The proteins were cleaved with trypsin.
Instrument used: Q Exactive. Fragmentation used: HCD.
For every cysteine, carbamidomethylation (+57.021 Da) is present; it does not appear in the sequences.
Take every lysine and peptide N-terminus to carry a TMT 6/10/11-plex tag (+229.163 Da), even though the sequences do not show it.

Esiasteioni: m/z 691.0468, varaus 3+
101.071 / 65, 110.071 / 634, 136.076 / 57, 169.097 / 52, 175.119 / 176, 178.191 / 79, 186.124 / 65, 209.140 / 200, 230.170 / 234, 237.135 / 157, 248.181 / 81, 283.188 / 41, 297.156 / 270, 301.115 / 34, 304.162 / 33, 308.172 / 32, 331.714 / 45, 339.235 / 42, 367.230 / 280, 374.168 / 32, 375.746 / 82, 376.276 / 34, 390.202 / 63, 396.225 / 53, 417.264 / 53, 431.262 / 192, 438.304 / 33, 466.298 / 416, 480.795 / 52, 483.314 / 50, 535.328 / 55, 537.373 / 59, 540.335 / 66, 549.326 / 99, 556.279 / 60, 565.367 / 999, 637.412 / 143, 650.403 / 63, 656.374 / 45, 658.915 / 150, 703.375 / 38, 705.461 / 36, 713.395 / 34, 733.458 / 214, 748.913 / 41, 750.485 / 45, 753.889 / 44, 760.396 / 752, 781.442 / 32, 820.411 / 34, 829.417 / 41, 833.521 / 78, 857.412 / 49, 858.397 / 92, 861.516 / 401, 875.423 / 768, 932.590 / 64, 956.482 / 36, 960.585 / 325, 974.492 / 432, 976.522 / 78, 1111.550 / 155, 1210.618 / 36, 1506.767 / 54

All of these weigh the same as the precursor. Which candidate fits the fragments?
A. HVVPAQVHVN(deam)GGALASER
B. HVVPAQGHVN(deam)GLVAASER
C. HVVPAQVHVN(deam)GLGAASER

A

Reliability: 0.99
Fragment ions: 101.071 is immonium Q; 110.071 is immonium H; 169.097 is internal-PA; 175.119 is y1; 209.140 is internal-VH-CO; 230.170 is cleaved tag; 237.135 is internal-VH; 283.188 is b3(2+); 297.156 is internal-PAQ; 301.115 is internal-N(deam)GGA; 304.162 is y2; 331.714 is b4(2+); 339.235 is a1; 367.230 is b1; 374.168 is y3-NH3; 396.225 is internal-VPAQ; 431.262 is b6(2+); 438.304 is a2; 466.298 is b2; 480.795 is b7(2+); 537.373 is a3; 549.326 is b8(2+); 556.279 is y11(2+); 565.367 is b3; 656.374 is b10(2+); 703.375 is y7; 705.461 is a5; 713.395 is b12(2+); 733.458 is b5; 748.913 is b13(2+); 753.889 is y15(2+); 760.396 is y8; 833.521 is a6; 857.412 is y9-H2O; 858.397 is y9-NH3; 861.516 is b6; 875.423 is y9; 932.590 is a7; 956.482 is y10-H2O; 960.585 is b7; 974.492 is y10; 1111.550 is y11; 1210.618 is y12; 1506.767 is y15